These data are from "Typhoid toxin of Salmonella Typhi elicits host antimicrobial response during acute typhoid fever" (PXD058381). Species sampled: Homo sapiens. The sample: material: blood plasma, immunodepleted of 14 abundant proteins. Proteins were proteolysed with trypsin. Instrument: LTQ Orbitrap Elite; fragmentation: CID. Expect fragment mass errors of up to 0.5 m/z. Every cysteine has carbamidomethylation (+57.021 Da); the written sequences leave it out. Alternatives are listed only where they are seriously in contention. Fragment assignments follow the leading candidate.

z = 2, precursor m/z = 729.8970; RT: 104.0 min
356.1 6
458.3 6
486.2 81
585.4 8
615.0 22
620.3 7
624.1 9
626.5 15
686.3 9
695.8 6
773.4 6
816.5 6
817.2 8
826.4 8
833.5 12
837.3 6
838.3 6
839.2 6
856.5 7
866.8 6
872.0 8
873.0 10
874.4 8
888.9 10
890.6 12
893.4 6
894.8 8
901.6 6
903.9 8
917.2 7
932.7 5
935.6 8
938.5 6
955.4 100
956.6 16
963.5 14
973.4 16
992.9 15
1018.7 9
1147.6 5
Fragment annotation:
m/z 486.2: y4
m/z 585.4: y5
m/z 615.0: y11-H2O(2+)
m/z 624.1: y11(2+)
m/z 626.5: b6
m/z 686.3: y6
m/z 773.4: b7
m/z 816.5: y7-NH3
m/z 833.5: y7
m/z 856.5: b8-H2O
m/z 874.4: b8
m/z 890.6: y8
m/z 955.4: b9-H2O
m/z 973.4: b9
m/z 1018.7: y9
m/z 1147.6: y10
Call: [Formyl]-ALVEQGFTVPEIK - fairly confident
PTMs: formylation on the N-terminus
Mass error: +2.0 ppm
Share of listed intensity explained: 63%
Cleavages seen: 8 of 12
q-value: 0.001
Source protein: Apolipoprotein B-100 (APOB, P04114)
Organism: Homo sapiens
Neutral mass: 1457.779 Da